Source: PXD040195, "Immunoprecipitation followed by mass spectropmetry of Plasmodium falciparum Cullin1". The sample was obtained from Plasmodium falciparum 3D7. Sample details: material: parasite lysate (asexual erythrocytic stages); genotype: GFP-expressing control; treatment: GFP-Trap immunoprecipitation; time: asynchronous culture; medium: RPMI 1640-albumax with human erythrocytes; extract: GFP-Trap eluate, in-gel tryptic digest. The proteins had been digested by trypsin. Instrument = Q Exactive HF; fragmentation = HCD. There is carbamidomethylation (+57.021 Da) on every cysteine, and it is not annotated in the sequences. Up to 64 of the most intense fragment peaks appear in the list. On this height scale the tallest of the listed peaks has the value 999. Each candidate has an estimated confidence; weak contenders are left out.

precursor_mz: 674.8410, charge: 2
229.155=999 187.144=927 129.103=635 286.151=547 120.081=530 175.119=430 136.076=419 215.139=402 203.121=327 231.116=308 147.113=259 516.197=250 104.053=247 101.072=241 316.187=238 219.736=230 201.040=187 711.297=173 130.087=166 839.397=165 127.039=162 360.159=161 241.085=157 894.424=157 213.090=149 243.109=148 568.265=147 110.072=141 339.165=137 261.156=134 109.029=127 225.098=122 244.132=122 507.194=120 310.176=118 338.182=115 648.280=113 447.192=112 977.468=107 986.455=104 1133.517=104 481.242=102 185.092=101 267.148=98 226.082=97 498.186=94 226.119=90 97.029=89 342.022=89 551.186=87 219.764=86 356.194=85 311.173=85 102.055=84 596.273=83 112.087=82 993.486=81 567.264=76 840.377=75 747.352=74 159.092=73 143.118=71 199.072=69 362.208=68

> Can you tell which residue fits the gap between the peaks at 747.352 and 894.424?
Observed difference: 147.072. Matching residue: phenylalanine (F). Residue mass: 147.068.

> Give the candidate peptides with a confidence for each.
{"QNLVFVEEENK": "99%"}

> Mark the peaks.
- 101.07: a1
- 102.06: E immonium
- 120.08: F immonium
- 129.10: y1-H2O
- 130.09: y1-NH3
- 147.11: y1
- 225.10: b2-H2O
- 226.08: b2-NH3
- 243.11: b2
- 244.13: y2-NH3
- 261.16: y2
- 338.18: b3-H2O
- 339.17: b3-NH3
- 356.19: b3
- 648.28: y5
- 747.35: y6
- 894.42: y7
- 993.49: y8

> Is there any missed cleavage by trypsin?
None were missed.